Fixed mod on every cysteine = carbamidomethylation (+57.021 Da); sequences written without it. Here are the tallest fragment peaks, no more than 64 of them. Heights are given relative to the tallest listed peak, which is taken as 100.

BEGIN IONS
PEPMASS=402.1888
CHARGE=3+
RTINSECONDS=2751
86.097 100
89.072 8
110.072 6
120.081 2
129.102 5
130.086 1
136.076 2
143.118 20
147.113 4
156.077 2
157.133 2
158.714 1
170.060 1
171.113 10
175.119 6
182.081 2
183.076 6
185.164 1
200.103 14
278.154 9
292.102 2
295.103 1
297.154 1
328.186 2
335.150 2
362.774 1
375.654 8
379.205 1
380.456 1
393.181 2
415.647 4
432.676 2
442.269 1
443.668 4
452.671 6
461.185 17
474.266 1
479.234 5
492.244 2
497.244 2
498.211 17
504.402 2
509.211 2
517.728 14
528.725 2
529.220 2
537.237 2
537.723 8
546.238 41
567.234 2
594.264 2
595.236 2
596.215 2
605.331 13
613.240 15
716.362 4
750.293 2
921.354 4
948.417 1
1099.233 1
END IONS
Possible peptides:
  LGLGNHN[Deamidated]YCR	99%
Mods: deamidation on N7
Elemental formula: C50H77N17O16S
Monoisotopic mass: 1203.5455 Da
Share of listed intensity explained: 70%
Neutral mass: 1203.545 Da
Residues the ladder does not order: none
Peak labels: imm. L/I 86.097, y9++ 546.238, a2 143.118, y3 498.211, y7++ 461.185, y4 613.240, y8++ 517.728, b2 171.113, y5++ 375.654, y9-NH3++ 537.723, y7-NH3++ 452.671, y1 175.119, imm. H 110.072, y7 921.354, y8-NH3++ 509.211, imm. Y 136.076, y2 335.150, y6++ 432.676, y4-NH3 596.215, y5 750.293

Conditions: Source species: Homo sapiens. Recorded for this sample: strain: OVCAR433; material: exosomes from cell culture; health: epithelial ovarian cancer; method: Q Exactive LC-MS/MS. Cleavage enzyme: trypsin. Fragmentation used: HCD.